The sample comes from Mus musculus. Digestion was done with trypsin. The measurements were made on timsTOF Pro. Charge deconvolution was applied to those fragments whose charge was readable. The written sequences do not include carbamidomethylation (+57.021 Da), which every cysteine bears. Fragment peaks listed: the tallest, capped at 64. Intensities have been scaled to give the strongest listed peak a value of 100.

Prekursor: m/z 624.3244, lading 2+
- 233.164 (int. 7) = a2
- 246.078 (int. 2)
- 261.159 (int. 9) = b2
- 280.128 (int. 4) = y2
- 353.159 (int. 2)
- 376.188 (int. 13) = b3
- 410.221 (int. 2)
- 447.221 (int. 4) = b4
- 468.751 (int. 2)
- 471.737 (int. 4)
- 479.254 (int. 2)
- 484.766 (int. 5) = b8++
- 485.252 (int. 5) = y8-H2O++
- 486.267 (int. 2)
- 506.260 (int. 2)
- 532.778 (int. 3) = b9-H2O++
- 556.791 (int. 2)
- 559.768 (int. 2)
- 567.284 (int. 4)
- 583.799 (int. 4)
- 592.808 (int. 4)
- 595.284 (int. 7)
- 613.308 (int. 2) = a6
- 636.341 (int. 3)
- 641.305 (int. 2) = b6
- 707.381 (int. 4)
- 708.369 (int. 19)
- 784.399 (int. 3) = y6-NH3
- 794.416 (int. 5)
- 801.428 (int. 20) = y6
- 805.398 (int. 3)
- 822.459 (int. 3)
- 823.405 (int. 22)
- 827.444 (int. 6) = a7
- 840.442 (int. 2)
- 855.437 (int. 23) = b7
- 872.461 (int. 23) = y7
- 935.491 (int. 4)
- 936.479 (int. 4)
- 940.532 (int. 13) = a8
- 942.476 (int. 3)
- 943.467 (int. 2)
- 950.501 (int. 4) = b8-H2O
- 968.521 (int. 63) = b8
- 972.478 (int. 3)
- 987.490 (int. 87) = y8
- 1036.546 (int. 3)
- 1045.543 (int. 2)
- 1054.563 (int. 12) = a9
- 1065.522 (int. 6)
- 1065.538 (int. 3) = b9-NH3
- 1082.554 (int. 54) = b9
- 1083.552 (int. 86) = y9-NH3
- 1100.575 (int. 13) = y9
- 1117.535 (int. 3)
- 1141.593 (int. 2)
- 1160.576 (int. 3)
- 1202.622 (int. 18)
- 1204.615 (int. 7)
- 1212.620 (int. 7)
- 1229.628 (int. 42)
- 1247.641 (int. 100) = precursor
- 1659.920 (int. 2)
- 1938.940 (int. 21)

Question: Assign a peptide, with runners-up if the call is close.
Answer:
1. FLDAGHK(hib)LNF, probability 90%

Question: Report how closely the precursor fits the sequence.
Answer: The calculated m/z comes out at 624.3246, for an error of -0.3 ppm.

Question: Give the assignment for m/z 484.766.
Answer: m/z 484.766 is labelled b8++, which refers to the first 8 residues (FLDAGHKL), charge 2+.